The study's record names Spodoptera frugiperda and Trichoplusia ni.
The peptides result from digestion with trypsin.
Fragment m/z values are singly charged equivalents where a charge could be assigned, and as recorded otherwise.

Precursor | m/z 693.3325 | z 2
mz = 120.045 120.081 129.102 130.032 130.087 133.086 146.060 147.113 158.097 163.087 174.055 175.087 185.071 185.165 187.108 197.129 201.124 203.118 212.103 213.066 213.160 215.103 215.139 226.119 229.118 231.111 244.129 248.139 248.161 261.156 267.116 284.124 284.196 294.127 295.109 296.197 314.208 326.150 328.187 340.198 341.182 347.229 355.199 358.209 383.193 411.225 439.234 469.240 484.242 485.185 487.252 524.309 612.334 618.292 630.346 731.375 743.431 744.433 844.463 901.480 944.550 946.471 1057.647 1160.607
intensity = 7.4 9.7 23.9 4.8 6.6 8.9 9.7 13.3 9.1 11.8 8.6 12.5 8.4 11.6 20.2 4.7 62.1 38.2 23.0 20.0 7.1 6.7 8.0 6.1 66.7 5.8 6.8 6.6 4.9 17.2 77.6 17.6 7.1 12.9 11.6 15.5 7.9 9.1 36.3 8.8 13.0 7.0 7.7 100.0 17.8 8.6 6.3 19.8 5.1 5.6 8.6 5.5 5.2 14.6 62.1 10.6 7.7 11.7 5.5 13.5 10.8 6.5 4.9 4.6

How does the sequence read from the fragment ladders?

The precursor at m/z 693.3325, charge 2+, has a neutral mass of 1384.650 Da.

y series | from C-terminus | start H2O + H+ (19.018):
y1 147.113: +128.095 = K
y2 261.156: +114.043 = N
y3 358.209: +97.053 = P
y4 487.252: +129.043 = E
y5 618.292: +131.040 = M
y6 731.375: +113.083 = L/I
y7 844.463: +113.088 = L/I
y8 901.480: +57.017 = G
Interval from the last y ion to the full peptide (MH+): 484.18 = unidentified residues

Beginning at a proton (1.007), read the b ions from the N-terminus:
b2 295.109: +294.102 = a gap consistent with F + M(+15.99), or M + Y
b3 485.185: +190.076 = W(+3.99)

These singly charged ions give only part of the sequence: {294.102}W(kyn)GLLMEPNK. Leu and Ile weigh the same, so both are written L.

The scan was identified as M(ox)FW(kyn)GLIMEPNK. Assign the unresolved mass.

294.102 = M(ox)F (calculated 294.104)
Its calculated mass is 1384.652 Da, and the precursor gives 1384.650.

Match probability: 90%
Assigned peaks: 120.081: imm. F, 129.102: y1-18, 130.087: y1-17, 147.113: y1, 231.111: b2-64, 244.129: y2-17, 261.156: y2, 267.116: a2, 284.196: internal-GLI, 295.109: b2, 340.198: y3-18, 341.182: y3-17, 358.209: y3, 469.240: y4-18, 485.185: b3, 487.252: y4, 618.292: y5, 731.375: y6, 844.463: y7, 901.480: y8